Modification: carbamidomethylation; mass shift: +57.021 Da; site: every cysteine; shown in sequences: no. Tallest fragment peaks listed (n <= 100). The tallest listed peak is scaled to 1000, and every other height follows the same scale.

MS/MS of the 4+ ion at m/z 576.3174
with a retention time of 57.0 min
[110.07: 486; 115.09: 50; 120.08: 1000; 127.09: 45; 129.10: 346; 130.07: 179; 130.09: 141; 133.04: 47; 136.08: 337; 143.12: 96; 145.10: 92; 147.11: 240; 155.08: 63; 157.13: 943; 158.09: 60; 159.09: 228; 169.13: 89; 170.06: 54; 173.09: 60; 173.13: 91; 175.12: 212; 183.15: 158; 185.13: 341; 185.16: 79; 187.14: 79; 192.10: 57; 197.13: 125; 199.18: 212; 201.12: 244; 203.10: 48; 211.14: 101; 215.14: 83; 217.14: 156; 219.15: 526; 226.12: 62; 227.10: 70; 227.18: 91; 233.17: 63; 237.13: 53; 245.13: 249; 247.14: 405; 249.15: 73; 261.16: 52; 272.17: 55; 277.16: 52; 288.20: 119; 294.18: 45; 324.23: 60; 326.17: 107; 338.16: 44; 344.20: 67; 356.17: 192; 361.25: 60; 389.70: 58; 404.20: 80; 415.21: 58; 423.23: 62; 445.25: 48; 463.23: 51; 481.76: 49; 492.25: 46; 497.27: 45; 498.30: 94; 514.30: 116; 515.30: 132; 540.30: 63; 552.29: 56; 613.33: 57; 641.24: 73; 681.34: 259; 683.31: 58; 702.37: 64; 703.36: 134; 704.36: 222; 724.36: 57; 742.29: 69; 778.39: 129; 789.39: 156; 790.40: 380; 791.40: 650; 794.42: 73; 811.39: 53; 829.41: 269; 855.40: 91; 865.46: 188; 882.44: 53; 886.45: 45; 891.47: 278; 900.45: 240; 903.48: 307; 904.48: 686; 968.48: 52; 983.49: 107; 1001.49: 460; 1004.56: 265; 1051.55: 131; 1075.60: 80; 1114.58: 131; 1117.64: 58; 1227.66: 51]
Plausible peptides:
- ALAFHPVEPILITASEDHTLK (99%)
Modifications: none; Elemental formula: C106H168N26O31; Calculated monoisotopic mass: 2301.2369 Da; Mass error: +1.6 ppm; Matched intensity: 38%; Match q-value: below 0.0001; Source protein: Striatin (STRN, G1SSP0); Protein positions: 390-410; Organism: Oryctolagus cuniculus; Measured neutral mass: 2301.240 Da; Residues the ladder does not order: A1-L2, A3-H5, P6-E8, S15-E16, T19-L20
Ions assigned: 110.07: imm H, 120.08: imm F, 129.10: y_1-H2O+, 130.09: y_1-NH3+, 147.11: y_1+, 157.13: a_2+, 185.13: b_2+, 324.23: internal PIL, 326.17: internal PVE, 356.17: internal AFH, 361.25: y_3+, 415.21: y_7++, 423.23: internal PVEP, 463.23: internal HPVE, 481.76: b_9++, 492.25: y_9-H2O++, 498.30: y_4+, 540.30: b_5+, 613.33: y_5+, 724.36: y_6-H2O+, 811.39: y_7-H2O+, 829.41: y_7+, 865.46: b_8+, 882.44: y_8-H2O+, 900.45: y_8+, 983.49: y_9-H2O+, 1001.49: y_9+, 1075.60: b_10+, 1114.58: y_10+, 1227.66: y_11+

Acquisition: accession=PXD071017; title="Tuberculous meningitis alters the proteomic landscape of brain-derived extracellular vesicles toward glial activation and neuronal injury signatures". Origin (species): Oryctolagus cuniculus. Experimental condition: material: brain-derived extracellular vesicles. The proteins underwent trypsin digestion. Measurements were performed with Orbitrap Exploris 240 as the instrument.